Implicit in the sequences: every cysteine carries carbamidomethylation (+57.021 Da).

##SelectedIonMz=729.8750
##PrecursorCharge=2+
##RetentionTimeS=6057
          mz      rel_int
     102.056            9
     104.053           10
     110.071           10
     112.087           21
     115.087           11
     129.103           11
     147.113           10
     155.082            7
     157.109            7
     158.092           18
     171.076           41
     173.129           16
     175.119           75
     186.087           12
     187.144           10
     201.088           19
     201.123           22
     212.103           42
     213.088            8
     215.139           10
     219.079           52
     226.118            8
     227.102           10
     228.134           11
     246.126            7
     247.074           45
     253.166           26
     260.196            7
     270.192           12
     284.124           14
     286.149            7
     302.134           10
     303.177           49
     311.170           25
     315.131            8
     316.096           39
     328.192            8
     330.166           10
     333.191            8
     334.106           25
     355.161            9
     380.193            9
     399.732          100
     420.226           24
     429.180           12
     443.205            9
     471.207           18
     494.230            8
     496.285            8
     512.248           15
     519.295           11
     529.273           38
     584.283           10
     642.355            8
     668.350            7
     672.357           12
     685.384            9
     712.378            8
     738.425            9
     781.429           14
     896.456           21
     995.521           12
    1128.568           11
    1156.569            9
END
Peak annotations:
y1	175.119
y2	303.177
y4	529.273
y6++	399.732
y11++	672.357
b2	247.074
b3	334.106
b10	1156.569
y1-H2O	157.109
y1-NH3	158.092
y2-NH3	286.149
y4-NH3	512.248
y5-NH3	668.350
y6-NH3	781.429
y7-NH3	896.456
y8-NH3	995.521
b3-H2O	316.096
b4-H2O	429.180
a2	219.079
a10	1128.568
int. SL-CO	173.129
int. SL	201.123
int. PE	227.102
int. LR	270.192
int. PEQ	355.161
int. LRPE	496.285
Imm-E	102.056
Imm-M	104.053
Imm-R-NH3	112.087
Putative IDs:
1) DMSLVDLRPEQR, probability 99%
Matched intensity: 60%
Bonds covered: 7 of 11
From protein: Uncharacterized protein (CHLRE_11g467561v5, A8JF23)
Residues: 106-117
Neutral mass: 1457.735 Da
Termini: one end was not made by the enzyme
Stretches of unproven order: L4-D6, L7-R8, P9-E10

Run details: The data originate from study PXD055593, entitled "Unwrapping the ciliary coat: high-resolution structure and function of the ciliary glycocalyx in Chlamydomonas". The sample is from Chlamydomonas reinhardtii. Cleaved with trypsin. Spectra were acquired by HCD fragmentation; the instrument was Q Exactive HF.